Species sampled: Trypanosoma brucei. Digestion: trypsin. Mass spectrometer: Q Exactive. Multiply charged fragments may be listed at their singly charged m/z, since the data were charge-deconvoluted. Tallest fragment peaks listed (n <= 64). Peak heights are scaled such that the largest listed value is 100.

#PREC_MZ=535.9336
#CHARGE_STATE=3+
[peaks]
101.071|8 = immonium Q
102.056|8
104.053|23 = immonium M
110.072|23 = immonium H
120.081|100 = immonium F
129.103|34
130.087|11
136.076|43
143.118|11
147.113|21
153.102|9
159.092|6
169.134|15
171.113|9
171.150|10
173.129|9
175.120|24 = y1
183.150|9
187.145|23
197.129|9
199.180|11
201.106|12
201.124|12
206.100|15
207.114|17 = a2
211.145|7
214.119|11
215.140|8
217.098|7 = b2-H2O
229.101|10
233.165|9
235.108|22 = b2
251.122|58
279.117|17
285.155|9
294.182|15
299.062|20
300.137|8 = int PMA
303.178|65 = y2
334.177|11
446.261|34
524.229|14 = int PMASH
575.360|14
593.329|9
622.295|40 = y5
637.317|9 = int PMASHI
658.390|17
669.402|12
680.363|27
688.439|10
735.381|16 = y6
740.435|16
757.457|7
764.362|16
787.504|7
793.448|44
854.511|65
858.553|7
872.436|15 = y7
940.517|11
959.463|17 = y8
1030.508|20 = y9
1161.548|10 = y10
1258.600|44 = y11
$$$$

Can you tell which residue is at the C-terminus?
It is arginine (R).

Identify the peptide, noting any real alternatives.
FSIPMASHIGFDQR
Certainty: 99%

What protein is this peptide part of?
Uncharacterized protein (Tb09.211.0160, Q38EE5), residues 402 to 415.

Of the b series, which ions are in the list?
b2.

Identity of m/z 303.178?
Peak m/z 303.178 -> y2: the last 2 residues (QR), charge 1+.

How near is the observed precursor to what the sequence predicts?
The theoretical value, m/z 535.9329, yields a relative error of +1.3 ppm.